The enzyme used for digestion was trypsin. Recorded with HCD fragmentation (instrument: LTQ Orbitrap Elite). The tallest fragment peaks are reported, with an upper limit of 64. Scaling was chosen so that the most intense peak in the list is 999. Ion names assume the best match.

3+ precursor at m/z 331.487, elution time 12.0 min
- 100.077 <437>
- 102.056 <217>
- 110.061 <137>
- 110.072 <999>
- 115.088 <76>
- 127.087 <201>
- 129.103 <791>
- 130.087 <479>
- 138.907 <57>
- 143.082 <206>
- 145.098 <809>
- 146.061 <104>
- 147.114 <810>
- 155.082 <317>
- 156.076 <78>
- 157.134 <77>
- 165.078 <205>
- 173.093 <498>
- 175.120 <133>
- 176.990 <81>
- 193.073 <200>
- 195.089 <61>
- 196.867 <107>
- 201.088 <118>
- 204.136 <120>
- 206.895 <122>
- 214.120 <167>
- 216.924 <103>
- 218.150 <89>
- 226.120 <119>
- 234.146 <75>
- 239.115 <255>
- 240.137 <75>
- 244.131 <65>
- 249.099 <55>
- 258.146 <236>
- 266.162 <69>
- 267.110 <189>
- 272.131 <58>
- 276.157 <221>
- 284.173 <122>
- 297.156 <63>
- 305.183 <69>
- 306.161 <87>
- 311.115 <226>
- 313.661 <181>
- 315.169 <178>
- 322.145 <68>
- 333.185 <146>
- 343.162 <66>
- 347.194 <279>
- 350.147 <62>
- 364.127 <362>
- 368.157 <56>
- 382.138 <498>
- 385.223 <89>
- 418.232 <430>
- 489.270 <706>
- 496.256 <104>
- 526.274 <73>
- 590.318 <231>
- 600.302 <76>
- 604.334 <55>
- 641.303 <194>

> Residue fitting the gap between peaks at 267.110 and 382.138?
Difference 115.028, in line with aspartate (D) (residue mass 115.027).

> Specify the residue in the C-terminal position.
The residue is lysine (K).

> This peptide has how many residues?
8 amino acid residues.

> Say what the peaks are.
y_1 +K at 147.114, y_2 +H at 284.173, y_3 +T at 385.223, y_5(2+) +PE at 306.161, b_2 +HE at 267.110, b_3 +D at 382.138, y_1-H2O at 129.103, y_1-NH3 at 130.087, y_2-H2O at 266.162, y_4-H2O at 496.256, y_5-H2O(2+) at 297.156, b_2-H2O at 249.099, b_3-H2O at 364.127, a_2 at 239.115, internal-ETH-H2O at 350.147, internal-ETH at 368.157, imm. E at 102.056, imm. H at 110.072

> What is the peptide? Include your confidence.
HEDPETHK (99%)

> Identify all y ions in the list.
y1, y2, y3 and y5.

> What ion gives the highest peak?
m/z 110.072 represents imm. H, namely the immonium ion of histidine.

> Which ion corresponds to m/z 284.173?
The ion y_2 accounts for m/z 284.173: the last 2 residues (HK), charge 1+.

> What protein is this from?
Single-stranded DNA-binding protein (RIM1, Q5AA01), residues 97 to 104.